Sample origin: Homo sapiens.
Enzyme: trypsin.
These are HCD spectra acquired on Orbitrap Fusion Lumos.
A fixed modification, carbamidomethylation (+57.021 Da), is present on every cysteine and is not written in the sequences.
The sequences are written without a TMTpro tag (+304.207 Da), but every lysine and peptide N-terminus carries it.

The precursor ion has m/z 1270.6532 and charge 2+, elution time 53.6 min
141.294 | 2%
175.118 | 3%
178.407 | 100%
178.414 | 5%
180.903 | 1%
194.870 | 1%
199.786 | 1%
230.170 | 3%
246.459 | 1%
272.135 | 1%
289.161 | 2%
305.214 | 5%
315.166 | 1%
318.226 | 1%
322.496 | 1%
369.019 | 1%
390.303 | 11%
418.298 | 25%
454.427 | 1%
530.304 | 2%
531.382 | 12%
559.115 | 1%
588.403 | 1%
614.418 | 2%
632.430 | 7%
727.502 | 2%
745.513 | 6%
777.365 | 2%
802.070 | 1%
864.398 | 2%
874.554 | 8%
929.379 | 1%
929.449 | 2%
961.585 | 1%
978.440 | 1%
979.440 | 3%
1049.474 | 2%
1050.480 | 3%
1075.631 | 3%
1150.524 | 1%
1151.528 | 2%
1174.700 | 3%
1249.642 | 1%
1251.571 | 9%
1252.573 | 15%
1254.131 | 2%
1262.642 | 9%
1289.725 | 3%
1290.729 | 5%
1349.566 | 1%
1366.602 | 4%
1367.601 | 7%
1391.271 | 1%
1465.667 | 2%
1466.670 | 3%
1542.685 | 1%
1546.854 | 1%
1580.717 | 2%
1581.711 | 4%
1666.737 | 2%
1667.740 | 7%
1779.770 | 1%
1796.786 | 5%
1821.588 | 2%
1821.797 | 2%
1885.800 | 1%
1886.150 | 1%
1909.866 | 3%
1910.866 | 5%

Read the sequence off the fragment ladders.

The precursor's neutral mass is 2539.292 Da, given m/z 1270.6532 and charge 2+.

y ladder, starting at 19.018 for water plus a proton, read from the C-terminus:
y1 175.118: +156.100 = R
y2 289.161: +114.043 = N
y4 530.304: +241.143 = tentatively L/I + Q, order unknown
y6 777.365: +247.061 = tentatively C(+57.02) + S, order unknown
y7 864.398: +87.033 = S
y8 978.440: +114.042 = N
y9 1049.474: +71.034 = A
y10 1150.524: +101.050 = T
y11 1251.571: +101.047 = T
y12 1366.602: +115.031 = D
y13 1465.667: +99.065 = V
y15 1666.737: +201.070 = tentatively N + S, order unknown
MH+ minus the last y ion: 873.56 = tentatively H + K(+304.21), after taking off the terminal +304.21, order unknown

b series | from N-terminus | start H+ (1.007):
b1 418.298: +417.291 = L/I with the terminal +304.21
b2 531.382: +113.084 = L/I
b3 632.430: +101.048 = T
b4 745.513: +113.083 = L/I
b5 874.554: +129.041 = E
b6 961.585: +87.031 = S
b7 1075.631: +114.046 = N
b8 1174.700: +99.069 = V
b9 1289.725: +115.025 = D

Partial sequence: LLTLESNVDTTANS[gap 247.061][gap 241.143]NR. L = Leu or Ile.

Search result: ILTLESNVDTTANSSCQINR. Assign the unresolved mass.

The gap of 247.061 is SC(+57.02), calculated 247.063.
The gap of 241.143 is QI, calculated 241.143.
The peptide's calculated mass is 2539.287 Da.

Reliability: high
What each peak is: 175.118 -> y1+ | 272.135 -> y2-NH3+ | 289.161 -> y2+ | 305.214 -> cleaved tag | 390.303 -> a1+ | 418.298 -> b1+ | 530.304 -> y4+ | 531.382 -> b2+ | 614.418 -> b3-H2O+ | 632.430 -> b3+ | 727.502 -> b4-H2O+ | 745.513 -> b4+ | 777.365 -> y6+ | 864.398 -> y7+ | 874.554 -> b5+ | 961.585 -> b6+ | 978.440 -> y8+ | 1049.474 -> y9+ | 1075.631 -> b7+ | 1150.524 -> y10+ | 1174.700 -> b8+ | 1251.571 -> y11+ | 1289.725 -> b9+ | 1290.729 -> b9+ isotope | 1349.566 -> y12-NH3+ | 1366.602 -> y12+ | 1367.601 -> y12+ isotope | 1465.667 -> y13+ | 1666.737 -> y15+